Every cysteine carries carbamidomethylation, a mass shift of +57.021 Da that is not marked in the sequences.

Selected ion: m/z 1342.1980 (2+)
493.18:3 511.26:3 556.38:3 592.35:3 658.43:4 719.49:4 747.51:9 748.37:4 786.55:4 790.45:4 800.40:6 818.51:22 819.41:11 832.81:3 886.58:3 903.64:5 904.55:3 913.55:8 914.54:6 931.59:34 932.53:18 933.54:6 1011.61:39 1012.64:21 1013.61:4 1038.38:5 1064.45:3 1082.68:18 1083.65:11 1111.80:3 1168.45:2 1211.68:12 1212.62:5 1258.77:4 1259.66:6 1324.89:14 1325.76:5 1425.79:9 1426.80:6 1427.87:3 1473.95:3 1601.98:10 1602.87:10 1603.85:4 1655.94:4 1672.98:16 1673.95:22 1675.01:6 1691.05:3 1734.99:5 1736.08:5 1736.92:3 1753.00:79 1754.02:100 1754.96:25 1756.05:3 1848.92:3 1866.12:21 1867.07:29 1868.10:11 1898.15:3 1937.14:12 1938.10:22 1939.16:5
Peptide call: YVFTVHALPTETLEAPQGAANVQAR (firm, 99%)
Elemental formula: C120H187N33O37; Error: +1.8 ppm; Matched intensity: 82%; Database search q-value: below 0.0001; Residues the ladder does not order: Y1-T4, V5-H6, T10-E11, P16-Q17, G18-A19, A20-R25
Fragment assignments:
493.18 3 n/a
511.26 3 b4+
556.38 3 n/a
592.35 3 b5-H2O+
658.43 4 y6+
719.49 4 a6+
747.51 9 b6+
748.37 4 b6+ M+1
786.55 4 y8+
790.45 4 a7+
800.40 6 b7-H2O+
818.51 22 b7+
819.41 11 b7+ M+1
832.81 3 n/a
886.58 3 n/a
903.64 5 a8+
904.55 3 n/a
913.55 8 b8-H2O+
914.54 6 n/a
931.59 34 b8+
932.53 18 b8+ M+1
933.54 6 n/a
1011.61 39 y10+
1012.64 21 y10+ M+1
1013.61 4 n/a
1038.38 5 n/a
1064.45 3 n/a
1082.68 18 y11+
1083.65 11 y11+ M+1
1111.80 3 b10-H2O+
1168.45 2 n/a
1211.68 12 y12+
1212.62 5 y12+ M+1
1258.77 4 b11+
1259.66 6 n/a
1324.89 14 y13+
1325.76 5 y13+ M+1
1425.79 9 y14+
1426.80 6 y14+ M+1
1427.87 3 n/a
1473.95 3 n/a
1601.98 10 b14+
1602.87 10 b14+ M+1
1603.85 4 n/a
1655.94 4 y16+
1672.98 16 b15+
1673.95 22 n/a
1675.01 6 n/a
1691.05 3 n/a
1734.99 5 y17-H2O+
1736.08 5 y17-H2O+ M+1
1736.92 3 n/a
1753.00 79 y17+
1754.02 100 y17+ M+1
1754.96 25 n/a
1756.05 3 n/a
1848.92 3 n/a
1866.12 21 y18+
1867.07 29 y18+ M+1
1868.10 11 n/a
1898.15 3 b17+
1937.14 12 y19+
1938.10 22 b18-NH3+
1939.16 5 b18-NH3+ M+1

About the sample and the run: In terms of species, the sample is from Cutibacterium granulosum DSM 20700. The proteins underwent trypsin digestion. Spectra from Orbitrap Fusion Lumos, fragmentation method CID. MS2 resolution: low (0.5 m/z tolerance).